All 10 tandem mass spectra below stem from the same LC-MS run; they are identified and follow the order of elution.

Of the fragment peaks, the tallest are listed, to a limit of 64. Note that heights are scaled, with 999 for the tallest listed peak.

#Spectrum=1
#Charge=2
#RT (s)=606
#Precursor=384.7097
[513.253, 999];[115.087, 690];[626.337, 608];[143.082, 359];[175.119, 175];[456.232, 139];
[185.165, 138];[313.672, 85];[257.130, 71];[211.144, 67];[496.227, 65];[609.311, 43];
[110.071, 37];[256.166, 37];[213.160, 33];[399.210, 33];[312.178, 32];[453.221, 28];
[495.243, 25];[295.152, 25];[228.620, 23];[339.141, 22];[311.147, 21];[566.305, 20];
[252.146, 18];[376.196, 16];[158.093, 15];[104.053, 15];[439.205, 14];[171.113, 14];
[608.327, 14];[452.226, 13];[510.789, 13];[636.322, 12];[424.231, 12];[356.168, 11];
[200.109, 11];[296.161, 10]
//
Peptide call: (carb)-VLGGSHR
Confidence in the match: fairly high, 85%
Also possible: none of these - very low, 15%
Mass error: +1.3 ppm
Cleavages seen: 6 of 6
Ions assigned: 175.119: y1 +R; 312.178: y2 +H; 399.210: y3 +S; 456.232: y4 +G; 228.620: y4++; 513.253: y5 +G; 257.130: y5++; 626.337: y6 +L; 313.672: y6++; 143.082: b1 +(carb)-V; 256.166: b2 +L; 158.093: y1-NH3; 295.152: y2-NH3; 439.205: y4-NH3; 495.243: y5-H2O; 496.227: y5-NH3; 608.327: y6-H2O; 609.311: y6-NH3; 115.087: a1; 376.196: prec-NH3++; 171.113: LG internal; 339.141: GGSH internal; 110.071: imm(H)

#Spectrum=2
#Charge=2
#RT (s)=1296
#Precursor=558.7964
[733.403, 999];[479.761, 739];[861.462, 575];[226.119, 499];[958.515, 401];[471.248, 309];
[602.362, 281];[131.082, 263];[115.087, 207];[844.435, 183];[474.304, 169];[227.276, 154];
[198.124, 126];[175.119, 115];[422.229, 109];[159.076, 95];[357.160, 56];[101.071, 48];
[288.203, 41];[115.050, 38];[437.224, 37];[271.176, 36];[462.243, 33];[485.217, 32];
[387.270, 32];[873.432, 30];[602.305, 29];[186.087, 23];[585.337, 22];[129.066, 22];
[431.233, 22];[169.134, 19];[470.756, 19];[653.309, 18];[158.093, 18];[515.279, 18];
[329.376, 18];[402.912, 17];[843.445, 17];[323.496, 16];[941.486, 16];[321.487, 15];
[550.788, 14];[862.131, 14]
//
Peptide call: SAPQMQSVLR
Confidence in the match: high, 99%
Mass error: +2.3 ppm
Cleavages seen: 9 of 9
Ions assigned: 175.119: y1 +R; 288.203: y2 +L; 387.270: y3 +V; 474.304: y4 +S; 602.362: y5 +Q; 733.403: y6 +M; 861.462: y7 +Q; 431.233: y7++; 958.515: y8 +P; 479.761: y8++; 515.279: y9++ +A; 159.076: b2 +SA; 158.093: y1-NH3; 271.176: y2-NH3; 585.337: y5-NH3; 843.445: y7-H2O; 844.435: y7-NH3; 422.229: y7-H2O++; 941.486: y8-NH3; 470.756: y8-H2O++; 471.248: y8-NH3++; 131.082: a2; 198.124: PQ-CO internal; 226.119: PQ internal; 357.160: PQM internal; 485.217: PQMQ internal; 101.071: imm(Q)

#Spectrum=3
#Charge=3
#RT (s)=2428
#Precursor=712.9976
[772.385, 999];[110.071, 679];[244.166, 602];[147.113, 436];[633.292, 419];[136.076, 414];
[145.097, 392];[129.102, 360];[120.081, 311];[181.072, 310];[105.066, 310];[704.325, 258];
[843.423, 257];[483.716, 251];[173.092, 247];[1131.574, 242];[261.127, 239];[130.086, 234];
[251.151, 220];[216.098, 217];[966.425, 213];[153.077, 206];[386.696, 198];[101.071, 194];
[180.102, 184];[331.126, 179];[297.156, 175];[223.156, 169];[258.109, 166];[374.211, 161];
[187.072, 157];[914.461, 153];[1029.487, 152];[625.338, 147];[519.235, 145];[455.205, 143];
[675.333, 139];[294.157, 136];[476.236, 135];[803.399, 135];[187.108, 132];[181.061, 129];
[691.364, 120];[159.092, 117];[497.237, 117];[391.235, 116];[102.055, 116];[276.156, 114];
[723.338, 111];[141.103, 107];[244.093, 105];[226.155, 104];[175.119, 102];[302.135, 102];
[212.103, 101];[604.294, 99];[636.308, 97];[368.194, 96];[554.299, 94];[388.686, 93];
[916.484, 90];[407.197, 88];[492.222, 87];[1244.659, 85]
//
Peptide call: IM(ox)IFDSADGAADAAPAQAEEK
Confidence in the match: high, 99%
Mass error: +1.3 ppm
Cleavages seen: 14 of 20
Ions assigned: 147.113: y1 +K; 276.156: y2 +E; 476.236: y4 +AE; 604.294: y5 +Q; 675.333: y6 +A; 772.385: y7 +P; 386.696: y7++; 843.423: y8 +A; 914.461: y9 +A; 1029.487: y10 +D; 261.127: b2 +IM(ox); 374.211: b3 +I; 636.308: b5 +FD; 723.338: b6 +S; 966.425: b9 +ADG; 129.102: y1-H2O; 130.086: y1-NH3; 244.093: ADG internal; 258.109: AAD internal; 297.156: PAQ internal; 331.126: SADG internal; 368.194: APAQ internal; 497.237: PAQAE internal; 101.071: imm(Q); 102.055: imm(E); 120.081: imm(F)

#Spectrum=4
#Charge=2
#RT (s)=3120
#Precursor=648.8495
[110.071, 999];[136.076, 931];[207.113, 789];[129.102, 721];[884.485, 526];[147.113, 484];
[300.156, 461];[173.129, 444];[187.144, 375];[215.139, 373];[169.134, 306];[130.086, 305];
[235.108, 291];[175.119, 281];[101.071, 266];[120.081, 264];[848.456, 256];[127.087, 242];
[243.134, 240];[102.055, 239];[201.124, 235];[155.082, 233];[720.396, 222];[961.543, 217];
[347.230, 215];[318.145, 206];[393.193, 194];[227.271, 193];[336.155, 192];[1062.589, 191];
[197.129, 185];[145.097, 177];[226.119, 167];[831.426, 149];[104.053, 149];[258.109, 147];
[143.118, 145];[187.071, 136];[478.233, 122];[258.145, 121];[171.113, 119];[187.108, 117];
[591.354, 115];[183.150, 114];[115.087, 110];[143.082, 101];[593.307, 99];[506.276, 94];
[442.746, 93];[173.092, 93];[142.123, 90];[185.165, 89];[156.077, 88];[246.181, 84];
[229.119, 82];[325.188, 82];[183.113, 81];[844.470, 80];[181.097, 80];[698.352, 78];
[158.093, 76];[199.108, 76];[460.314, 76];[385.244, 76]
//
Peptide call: AYTLQEMLTVK
Confidence in the match: high, 99%
Mass error: +3.8 ppm
Cleavages seen: 9 of 10
Ions assigned: 147.113: y1 +K; 246.181: y2 +V; 347.230: y3 +T; 460.314: y4 +L; 591.354: y5 +M; 720.396: y6 +E; 848.456: y7 +Q; 961.543: y8 +L; 1062.589: y9 +T; 235.108: b2 +AY; 336.155: b3 +T; 129.102: y1-H2O; 130.086: y1-NH3; 831.426: y7-NH3; 318.145: b3-H2O; 207.113: a2; 101.071: imm(Q); 102.055: imm(E); 104.053: imm(M); 136.076: imm(Y)

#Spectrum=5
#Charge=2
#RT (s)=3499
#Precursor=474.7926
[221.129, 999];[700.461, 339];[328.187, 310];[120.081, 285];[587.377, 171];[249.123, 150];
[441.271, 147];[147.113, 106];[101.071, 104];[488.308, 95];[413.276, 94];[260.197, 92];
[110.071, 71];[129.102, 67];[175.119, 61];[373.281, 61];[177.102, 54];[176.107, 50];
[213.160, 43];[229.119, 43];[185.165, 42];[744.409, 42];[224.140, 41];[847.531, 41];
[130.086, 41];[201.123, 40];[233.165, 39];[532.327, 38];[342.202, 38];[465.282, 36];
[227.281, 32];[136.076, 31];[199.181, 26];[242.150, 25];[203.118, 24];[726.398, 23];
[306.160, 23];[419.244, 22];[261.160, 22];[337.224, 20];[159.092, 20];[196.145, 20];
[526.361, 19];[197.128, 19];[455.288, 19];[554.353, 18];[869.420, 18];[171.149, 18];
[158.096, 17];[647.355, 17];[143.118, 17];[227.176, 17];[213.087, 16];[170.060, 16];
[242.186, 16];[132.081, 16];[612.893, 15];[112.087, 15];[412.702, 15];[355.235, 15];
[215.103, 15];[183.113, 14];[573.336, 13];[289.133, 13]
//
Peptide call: TFLVDLIK
Confidence in the match: high, 99%
Mass error: +1.6 ppm
Cleavages seen: 7 of 7
Ions assigned: 147.113: y1 +K; 260.197: y2 +I; 373.281: y3 +L; 488.308: y4 +D; 587.377: y5 +V; 700.461: y6 +L; 847.531: y7 +F; 249.123: b2 +TF; 129.102: y1-H2O; 130.086: y1-NH3; 242.186: y2-H2O; 221.129: a2; 185.165: LV-CO internal; 199.181: LI-CO internal; 201.123: DL-CO internal; 213.160: LV internal; 215.103: VD internal; 227.176: LI internal; 229.119: DL internal; 233.165: FL-CO internal; 261.160: FL internal; 328.187: LVD internal; 342.202: DLI internal; 441.271: LVDL internal; 120.081: imm(F)

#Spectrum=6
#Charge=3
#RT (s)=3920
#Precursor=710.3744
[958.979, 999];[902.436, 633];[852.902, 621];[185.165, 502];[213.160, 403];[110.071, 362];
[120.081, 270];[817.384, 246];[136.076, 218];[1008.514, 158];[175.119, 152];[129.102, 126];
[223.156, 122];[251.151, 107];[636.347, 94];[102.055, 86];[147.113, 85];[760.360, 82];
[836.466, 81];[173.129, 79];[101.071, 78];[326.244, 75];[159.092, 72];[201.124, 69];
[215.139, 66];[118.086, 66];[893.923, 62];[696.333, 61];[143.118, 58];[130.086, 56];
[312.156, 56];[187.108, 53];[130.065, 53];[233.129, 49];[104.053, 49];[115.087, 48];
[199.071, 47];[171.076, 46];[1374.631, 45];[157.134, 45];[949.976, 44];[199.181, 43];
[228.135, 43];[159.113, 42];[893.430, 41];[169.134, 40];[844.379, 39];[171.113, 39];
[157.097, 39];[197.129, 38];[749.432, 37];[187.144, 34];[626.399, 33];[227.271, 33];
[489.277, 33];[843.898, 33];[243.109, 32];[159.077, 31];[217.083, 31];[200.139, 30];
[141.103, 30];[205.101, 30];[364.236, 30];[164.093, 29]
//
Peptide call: IVIVANGAPYGSESLFNSLR plus a sodium ion in place of a proton (+21.982 Da), site not determined
Confidence in the match: fairly high, 90%
Ions assigned: 175.119: y1 +R; 489.277: y4 +NSL; 636.347: y5 +F; 749.432: y6 +L; 836.466: y7 +S; 696.333: y12++; 760.360: y14++ +GA; 817.384: y15++ +N; 852.902: y16++ +A; 902.436: y17++ +V; 958.979: y18++ +I; 1008.514: y19++ +V; 213.160: b2 +IV; 326.244: b3 +I; 1374.631: y12-NH3; 843.898: y16-H2O++; 893.430: y17-H2O++; 893.923: y17-NH3++; 949.976: y18-H2O++; 185.165: a2; 143.118: VA-CO internal; 171.113: VA internal; 173.129: SL-CO internal; 201.124: SL internal; 243.109: ANG internal; 120.081: imm(F); 136.076: imm(Y)

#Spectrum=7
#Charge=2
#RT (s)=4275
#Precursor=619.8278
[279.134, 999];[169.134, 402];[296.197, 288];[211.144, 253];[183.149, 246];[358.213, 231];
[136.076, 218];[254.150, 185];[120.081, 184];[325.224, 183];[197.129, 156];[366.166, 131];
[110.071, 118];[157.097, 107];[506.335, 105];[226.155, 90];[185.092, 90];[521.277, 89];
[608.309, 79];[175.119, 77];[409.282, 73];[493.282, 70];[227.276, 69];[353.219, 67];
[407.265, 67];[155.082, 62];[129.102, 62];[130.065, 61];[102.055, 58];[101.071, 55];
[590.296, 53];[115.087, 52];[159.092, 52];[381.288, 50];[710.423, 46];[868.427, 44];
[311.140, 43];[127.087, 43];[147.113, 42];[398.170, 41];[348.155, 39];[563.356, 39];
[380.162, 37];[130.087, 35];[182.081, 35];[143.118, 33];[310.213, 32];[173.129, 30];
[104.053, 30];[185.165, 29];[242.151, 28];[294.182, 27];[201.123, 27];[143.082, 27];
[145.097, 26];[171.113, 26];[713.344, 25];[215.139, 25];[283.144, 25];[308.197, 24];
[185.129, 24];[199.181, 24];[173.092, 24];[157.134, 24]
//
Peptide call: VGPVPIFYSPY
Confidence in the match: high, 99%
Mass error: +2.2 ppm
Cleavages seen: 8 of 10
Ions assigned: 182.081: y1 +Y; 279.134: y2 +P; 366.166: y3 +S; 157.097: b2 +VG; 254.150: b3 +P; 353.219: b4 +V; 563.356: b6 +PI; 710.423: b7 +F; 348.155: y3-H2O; 868.427: y7-H2O; 129.102: a2; 226.155: a3; 325.224: a4; 294.182: PVP internal; 310.213: VPI internal; 358.213: PIF internal; 380.162: FYS-H2O internal; 398.170: FYS internal; 407.265: PVPI internal; 521.277: PIFY internal; 608.309: PIFYS internal; 120.081: imm(F); 136.076: imm(Y)

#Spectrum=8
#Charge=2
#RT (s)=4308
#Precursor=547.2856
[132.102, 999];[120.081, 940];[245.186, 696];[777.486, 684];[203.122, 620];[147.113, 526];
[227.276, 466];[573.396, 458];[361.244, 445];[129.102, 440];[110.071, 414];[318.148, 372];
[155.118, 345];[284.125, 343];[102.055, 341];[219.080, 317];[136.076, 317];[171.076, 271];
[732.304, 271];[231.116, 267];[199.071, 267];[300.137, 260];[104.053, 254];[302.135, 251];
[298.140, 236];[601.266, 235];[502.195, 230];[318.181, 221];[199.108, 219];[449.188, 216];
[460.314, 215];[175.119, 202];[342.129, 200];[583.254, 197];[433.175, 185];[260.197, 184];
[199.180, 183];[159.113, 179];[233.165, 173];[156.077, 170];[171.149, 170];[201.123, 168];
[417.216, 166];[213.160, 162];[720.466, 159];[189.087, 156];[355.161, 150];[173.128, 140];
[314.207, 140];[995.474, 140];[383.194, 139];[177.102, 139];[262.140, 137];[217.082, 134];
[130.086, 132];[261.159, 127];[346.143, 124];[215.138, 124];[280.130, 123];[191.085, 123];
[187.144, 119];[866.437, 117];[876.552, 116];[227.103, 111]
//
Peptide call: VMSMVDSVLL
Confidence in the match: high, 99%
Mass error: +0.7 ppm
Cleavages seen: 5 of 9
Ions assigned: 132.102: y1 +L; 245.186: y2 +L; 231.116: b2 +VM; 318.148: b3 +S; 449.188: b4 +M; 300.137: b3-H2O; 732.304: b7-H2O; 203.122: a2; 284.125: VDS-H2O internal; 302.135: VDS internal; 346.143: MVD internal; 433.175: SMVD internal; 104.053: imm(M)

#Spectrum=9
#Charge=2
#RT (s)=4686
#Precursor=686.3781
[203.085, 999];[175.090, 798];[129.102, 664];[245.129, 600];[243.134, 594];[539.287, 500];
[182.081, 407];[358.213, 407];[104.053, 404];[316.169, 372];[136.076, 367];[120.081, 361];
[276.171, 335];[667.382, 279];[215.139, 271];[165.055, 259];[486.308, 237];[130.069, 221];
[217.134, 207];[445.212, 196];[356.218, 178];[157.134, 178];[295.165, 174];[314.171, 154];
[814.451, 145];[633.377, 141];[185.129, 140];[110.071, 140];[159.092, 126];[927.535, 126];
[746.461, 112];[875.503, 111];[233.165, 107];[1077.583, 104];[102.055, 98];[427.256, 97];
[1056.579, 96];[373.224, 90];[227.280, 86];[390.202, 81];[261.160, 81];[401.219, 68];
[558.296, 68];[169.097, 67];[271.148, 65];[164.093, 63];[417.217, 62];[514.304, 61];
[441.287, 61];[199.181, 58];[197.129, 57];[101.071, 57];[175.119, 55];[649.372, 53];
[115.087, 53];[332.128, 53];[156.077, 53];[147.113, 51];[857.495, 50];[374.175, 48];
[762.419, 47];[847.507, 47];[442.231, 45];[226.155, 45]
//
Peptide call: MALELFKPFIY
Confidence in the match: fairly high, 90%
Mass error: +7.9 ppm
Cleavages seen: 9 of 10
Ions assigned: 182.081: y1 +Y; 295.165: y2 +I; 442.231: y3 +F; 539.287: y4 +P; 667.382: y5 +K; 814.451: y6 +F; 927.535: y7 +L; 1056.579: y8 +E; 203.085: b2 +MA; 316.169: b3 +L; 445.212: b4 +E; 558.296: b5 +L; 1077.583: b9; 175.090: a2; 417.217: a4; 157.134: AL-CO internal; 185.129: AL internal; 215.139: LE-CO internal; 217.134: PF-CO internal; 226.155: KP internal; 233.165: LF-CO internal; 243.134: LE internal; 245.129: PF internal; 261.160: LF internal; 276.171: FK internal; 314.171: ALE internal; 356.218: LEL internal; 358.213: PFI internal; 373.224: FKP internal; 390.202: ELF internal; 427.256: ALEL internal; 486.308: LFKP internal; 102.055: imm(E); 104.053: imm(M); 120.081: imm(F); 136.076: imm(Y)

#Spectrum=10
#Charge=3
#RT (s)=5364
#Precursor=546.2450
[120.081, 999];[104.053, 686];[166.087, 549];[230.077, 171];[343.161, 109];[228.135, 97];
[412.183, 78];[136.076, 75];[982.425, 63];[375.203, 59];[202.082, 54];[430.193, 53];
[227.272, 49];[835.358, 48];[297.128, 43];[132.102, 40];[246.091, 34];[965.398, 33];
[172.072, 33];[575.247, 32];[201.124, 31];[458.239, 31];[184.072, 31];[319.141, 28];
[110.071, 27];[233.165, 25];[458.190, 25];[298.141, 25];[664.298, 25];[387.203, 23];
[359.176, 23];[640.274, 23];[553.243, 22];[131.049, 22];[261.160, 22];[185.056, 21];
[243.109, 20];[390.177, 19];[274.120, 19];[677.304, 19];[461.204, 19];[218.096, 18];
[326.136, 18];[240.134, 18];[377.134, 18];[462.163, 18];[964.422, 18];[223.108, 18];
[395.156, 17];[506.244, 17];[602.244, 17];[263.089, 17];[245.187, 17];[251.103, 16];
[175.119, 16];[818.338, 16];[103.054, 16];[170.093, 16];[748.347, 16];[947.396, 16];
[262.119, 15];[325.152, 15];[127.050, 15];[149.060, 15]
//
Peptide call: NDLSYAGNFLNMMF
Confidence in the match: high, 99%
Mass error: +4.3 ppm
Cleavages seen: 8 of 13
Ions assigned: 166.087: y1 +F; 297.128: y2 +M; 230.077: b2 +ND; 343.161: b3 +L; 430.193: b4 +S; 664.298: b6 +YA; 835.358: b8 +GN; 982.425: b9 +F; 325.152: b3-H2O; 326.136: b3-NH3; 412.183: b4-H2O; 575.247: b5-H2O; 818.338: b8-NH3; 964.422: b9-H2O; 965.398: b9-NH3; 202.082: a2; 172.072: GN internal; 201.124: LS internal; 218.096: NM-CO internal; 223.108: SY-CO internal; 228.135: LN internal; 233.165: FL-CO internal; 243.109: AGN internal; 246.091: NM internal; 251.103: SY internal; 261.160: FL internal; 262.119: NF internal; 263.089: MM internal; 319.141: GNF internal; 359.176: LNM internal; 375.203: NFL internal; 377.134: NMM internal; 390.177: AGNF internal; 506.244: FLNM internal; 104.053: imm(M); 120.081: imm(F); 136.076: imm(Y)

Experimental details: The proteins had been digested by trypsin. Fragmentation was carried out by HCD.